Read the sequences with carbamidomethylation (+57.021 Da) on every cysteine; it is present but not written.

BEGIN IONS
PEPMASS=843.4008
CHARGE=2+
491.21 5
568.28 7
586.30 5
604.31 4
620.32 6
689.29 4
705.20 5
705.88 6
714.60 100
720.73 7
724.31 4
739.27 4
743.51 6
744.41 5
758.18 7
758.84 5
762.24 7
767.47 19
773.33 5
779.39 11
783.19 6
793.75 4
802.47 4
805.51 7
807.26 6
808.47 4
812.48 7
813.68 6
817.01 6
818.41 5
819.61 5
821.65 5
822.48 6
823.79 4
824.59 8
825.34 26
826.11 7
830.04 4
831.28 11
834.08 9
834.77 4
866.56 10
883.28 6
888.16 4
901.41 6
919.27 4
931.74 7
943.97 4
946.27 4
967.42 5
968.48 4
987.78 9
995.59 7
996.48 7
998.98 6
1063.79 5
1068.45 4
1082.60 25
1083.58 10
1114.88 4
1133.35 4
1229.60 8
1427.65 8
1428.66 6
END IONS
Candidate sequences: {"EEPTFSEVFEGSSLK": "near certain, 99%"}
Modifications: none; Chemical formula: C75H112N16O28; Theoretical neutral mass: 1684.7832 Da; Share of listed intensity explained: 42%; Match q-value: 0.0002; Protein match: Major facilitator superfamily (MFS) profile domain-containing protein (KP509_09G033900, A0A8T2U9I4); Protein positions: 350-364; Protein's organism: Ceratopteris richardii; Neutral mass: 1684.787 Da
What each peak is:
620.32	y6
767.47	y7
866.56	y8
995.59	y9
1082.60	y10
1229.60	y11
1427.65	y13
714.60	y13++
604.31	b5
586.30	b5-H2O
802.47	b7-H2O
901.41	b8-H2O
1083.58	y10 isotope
1428.66	y13 isotope

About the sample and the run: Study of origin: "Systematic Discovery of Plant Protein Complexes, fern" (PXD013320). Species: Ceratopteris richardii. Sample details: run type: fraction series; material: frond extract; extract: native extract, size exclusion chromatography. The digestion used trypsin. Spectrometer: Orbitrap Fusion. MS2 resolution: low (0.5 m/z tolerance).